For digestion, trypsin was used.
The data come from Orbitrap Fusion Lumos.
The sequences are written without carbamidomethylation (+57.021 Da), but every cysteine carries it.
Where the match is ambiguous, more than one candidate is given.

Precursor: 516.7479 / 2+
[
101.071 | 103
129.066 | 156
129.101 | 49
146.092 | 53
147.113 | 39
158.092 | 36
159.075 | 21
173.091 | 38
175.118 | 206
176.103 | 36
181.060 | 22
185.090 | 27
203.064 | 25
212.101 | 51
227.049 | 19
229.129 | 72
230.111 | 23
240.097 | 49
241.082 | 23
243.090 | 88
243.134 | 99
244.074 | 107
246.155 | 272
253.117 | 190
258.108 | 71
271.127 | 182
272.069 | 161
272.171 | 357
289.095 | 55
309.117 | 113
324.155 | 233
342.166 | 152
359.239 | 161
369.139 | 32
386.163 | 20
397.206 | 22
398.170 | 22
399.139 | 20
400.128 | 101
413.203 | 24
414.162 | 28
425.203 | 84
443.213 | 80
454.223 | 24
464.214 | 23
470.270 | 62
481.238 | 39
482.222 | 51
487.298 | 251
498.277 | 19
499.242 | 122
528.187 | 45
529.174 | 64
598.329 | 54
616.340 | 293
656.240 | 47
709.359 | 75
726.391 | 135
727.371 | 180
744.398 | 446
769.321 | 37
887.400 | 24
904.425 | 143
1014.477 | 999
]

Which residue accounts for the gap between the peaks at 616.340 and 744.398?
The separation is 128.058, consistent with glutamine (Q) at residue mass 128.059.

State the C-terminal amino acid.
Arginine [R].

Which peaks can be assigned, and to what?
a(1) = 101.071; y(1)-NH3 = 158.092; y(1) = 175.118; y(2)-NH3 = 229.129; internal QE-CO = 230.111; internal QE-H2O = 240.097; y(2) = 246.155; internal QE = 258.108; b(2)-NH3 = 272.069; b(2) = 289.095; y(3) = 359.239; internal QEQ = 386.163; b(3)-H2O = 399.139; b(3)-NH3 = 400.128; y(4)-NH3 = 470.270; y(4) = 487.298; b(4)-H2O = 528.187; b(4)-NH3 = 529.174; y(5)-H2O = 598.329; y(5) = 616.340; b(5)-H2O = 656.240; y(6)-H2O = 726.391; y(6)-NH3 = 727.371; y(6) = 744.398; b(6)-H2O = 769.321; y(7)-NH3 = 887.400; y(7) = 904.425

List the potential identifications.
QCQEQIAR
Conf.: 0.99